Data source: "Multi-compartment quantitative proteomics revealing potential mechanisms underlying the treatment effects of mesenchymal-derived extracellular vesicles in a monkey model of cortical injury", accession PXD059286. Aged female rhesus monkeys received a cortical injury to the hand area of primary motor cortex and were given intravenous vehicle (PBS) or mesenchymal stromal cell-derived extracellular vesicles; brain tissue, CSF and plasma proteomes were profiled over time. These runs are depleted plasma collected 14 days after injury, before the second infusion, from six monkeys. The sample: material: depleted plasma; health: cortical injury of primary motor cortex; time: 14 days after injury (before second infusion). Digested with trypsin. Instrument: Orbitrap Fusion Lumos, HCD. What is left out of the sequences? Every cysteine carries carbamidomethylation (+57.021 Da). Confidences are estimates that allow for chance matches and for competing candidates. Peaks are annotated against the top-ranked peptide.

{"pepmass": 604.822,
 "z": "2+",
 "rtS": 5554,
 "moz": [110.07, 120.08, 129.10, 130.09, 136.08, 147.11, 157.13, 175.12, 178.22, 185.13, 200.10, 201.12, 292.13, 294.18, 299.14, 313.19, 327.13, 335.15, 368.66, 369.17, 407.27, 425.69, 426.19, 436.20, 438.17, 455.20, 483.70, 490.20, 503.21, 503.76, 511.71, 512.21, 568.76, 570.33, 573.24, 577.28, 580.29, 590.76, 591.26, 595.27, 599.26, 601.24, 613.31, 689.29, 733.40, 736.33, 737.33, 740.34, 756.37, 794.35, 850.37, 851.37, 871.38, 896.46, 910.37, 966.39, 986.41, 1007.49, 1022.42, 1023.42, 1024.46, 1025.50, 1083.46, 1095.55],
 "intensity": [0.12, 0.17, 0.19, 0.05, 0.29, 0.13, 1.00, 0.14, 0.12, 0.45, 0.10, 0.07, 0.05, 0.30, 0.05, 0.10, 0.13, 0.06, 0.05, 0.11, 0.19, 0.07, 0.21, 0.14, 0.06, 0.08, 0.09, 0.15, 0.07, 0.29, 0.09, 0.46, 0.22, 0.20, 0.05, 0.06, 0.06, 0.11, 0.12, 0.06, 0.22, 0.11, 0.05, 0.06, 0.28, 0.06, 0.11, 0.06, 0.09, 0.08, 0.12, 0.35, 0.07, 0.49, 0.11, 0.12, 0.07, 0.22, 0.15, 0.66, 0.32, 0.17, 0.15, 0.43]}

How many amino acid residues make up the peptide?
9 residues long.

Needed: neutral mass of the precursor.
1207.629 Da, where the mass equals 2 times (m/z − 1.00728).

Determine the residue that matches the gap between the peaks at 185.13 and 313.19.
The spacing comes out at 128.06. That corresponds to glutamine (Q), residue mass 128.06.

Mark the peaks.
147.11 y1 +K, 294.18 y2 +F, 407.27 y3 +I, 570.33 y4 +Y, 733.40 y5 +Y, 896.46 y6 +Y, 1095.55 y8 +AQ, 185.13 b2 +IA, 313.19 b3 +Q, 129.10 y1-H2O, 130.09 y1-NH3, 1007.49 y7-NH3, 157.13 a2, 455.20 int(QYY), 490.20 int(YYY), 120.08 imm(F), 136.08 imm(Y)

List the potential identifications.
* IAQYYYIFK - 0.99

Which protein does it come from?
Coagulation factor XIII B chain (F13B, F6XAB8), residues 35 to 43.

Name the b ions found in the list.
b2 and b3.